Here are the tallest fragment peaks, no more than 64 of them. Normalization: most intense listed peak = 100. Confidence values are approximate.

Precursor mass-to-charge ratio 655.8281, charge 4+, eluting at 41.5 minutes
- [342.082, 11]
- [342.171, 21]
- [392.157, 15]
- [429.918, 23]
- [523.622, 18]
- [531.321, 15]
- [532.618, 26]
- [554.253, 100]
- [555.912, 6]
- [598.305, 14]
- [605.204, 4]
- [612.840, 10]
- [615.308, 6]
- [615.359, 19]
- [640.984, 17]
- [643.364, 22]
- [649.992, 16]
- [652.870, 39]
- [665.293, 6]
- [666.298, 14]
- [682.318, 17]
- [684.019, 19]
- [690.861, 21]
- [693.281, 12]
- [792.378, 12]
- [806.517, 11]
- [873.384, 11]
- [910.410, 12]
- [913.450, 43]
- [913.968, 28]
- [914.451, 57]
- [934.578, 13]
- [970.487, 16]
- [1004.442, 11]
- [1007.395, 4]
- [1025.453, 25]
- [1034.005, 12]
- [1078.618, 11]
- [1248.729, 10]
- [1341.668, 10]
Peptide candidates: {"IEKPKPIQPQSGYEDDIQPDVHS": 0.90}
Modified residues: none
Theoretical neutral mass: 2619.2817 Da
Mass error: +0.6 ppm
Explained intensity: 44%
Cleavages seen: 8 of 22
Protein match: Regulator of protease activity HflC, stomatin/prohibitin superfamily (SAMN05444388_108186, A0A1M5RKL2)
Location: 305-327
Species: Flavobacterium johnsoniae
Identified fragments:
554.253 y5
913.450 b16++
532.618 b14+++
1025.453 y9
643.364 b12-H2O++
342.171 y3
615.359 b11-NH3++
682.318 y6
934.578 b8
910.410 y8
1034.005 b18++
806.517 b7
1004.442 y18-NH3++
665.293 y6-NH3

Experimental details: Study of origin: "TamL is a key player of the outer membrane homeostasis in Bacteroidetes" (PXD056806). The sample analysed here came from Flavobacterium johnsoniae. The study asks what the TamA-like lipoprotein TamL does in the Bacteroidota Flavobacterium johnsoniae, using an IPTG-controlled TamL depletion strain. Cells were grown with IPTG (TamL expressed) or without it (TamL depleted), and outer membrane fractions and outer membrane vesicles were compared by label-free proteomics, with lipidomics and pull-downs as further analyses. Digested with trypsin. MS instrument: timsTOF Pro.